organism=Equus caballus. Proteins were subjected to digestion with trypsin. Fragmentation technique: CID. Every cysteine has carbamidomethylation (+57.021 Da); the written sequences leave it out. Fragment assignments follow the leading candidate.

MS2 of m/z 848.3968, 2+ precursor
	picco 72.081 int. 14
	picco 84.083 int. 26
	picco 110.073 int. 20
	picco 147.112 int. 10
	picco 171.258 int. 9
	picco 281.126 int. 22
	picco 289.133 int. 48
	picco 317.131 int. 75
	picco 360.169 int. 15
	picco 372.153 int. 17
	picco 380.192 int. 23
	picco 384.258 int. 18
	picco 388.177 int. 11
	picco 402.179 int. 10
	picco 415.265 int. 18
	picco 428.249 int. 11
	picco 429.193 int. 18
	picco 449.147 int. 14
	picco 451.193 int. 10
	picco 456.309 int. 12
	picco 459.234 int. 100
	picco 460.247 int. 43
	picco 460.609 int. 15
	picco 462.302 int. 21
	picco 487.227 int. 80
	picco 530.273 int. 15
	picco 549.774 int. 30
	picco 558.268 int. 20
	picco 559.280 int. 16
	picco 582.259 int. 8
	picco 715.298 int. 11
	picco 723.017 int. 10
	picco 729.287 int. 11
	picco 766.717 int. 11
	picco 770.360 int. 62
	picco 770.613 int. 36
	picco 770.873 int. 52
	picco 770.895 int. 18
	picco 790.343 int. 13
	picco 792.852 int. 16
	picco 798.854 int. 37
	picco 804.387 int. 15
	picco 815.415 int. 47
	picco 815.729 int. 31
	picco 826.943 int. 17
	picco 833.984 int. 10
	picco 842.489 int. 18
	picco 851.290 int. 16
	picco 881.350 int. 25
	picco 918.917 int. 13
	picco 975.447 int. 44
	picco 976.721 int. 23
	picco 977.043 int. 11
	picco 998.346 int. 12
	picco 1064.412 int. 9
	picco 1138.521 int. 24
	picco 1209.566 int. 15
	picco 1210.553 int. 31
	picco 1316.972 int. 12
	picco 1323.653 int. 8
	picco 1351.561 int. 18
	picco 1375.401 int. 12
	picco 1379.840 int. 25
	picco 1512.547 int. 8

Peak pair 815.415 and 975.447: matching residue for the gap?
Measured gap 160.032 versus residue mass 160.031: a match to cysteine (C) with carbamidomethylation.

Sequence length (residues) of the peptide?
Peptide length = 15 residues.

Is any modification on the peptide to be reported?
Modifications to report: none.

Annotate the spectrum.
[(147.112, "y(1) +K"), (815.415, "y(7)"), (975.447, "y(8) +C"), (1138.521, "y(9) +Y"), (1209.566, "y(10) +A"), (770.360, "y(13)++ +CGI"), (798.854, "y(14)++ +G"), (317.131, "b(3) +VGC"), (487.227, "b(5) +GI"), (558.268, "b(6) +A"), (881.350, "b(8) +YC"), (459.234, "y(4)-NH3"), (790.343, "y(14)-NH3++"), (289.133, "a(3)"), (530.273, "a(6)"), (402.179, "int. CGIA"), (72.081, "imm. V")]

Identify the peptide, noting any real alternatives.
VGCGIAYCPNQESLK (99%)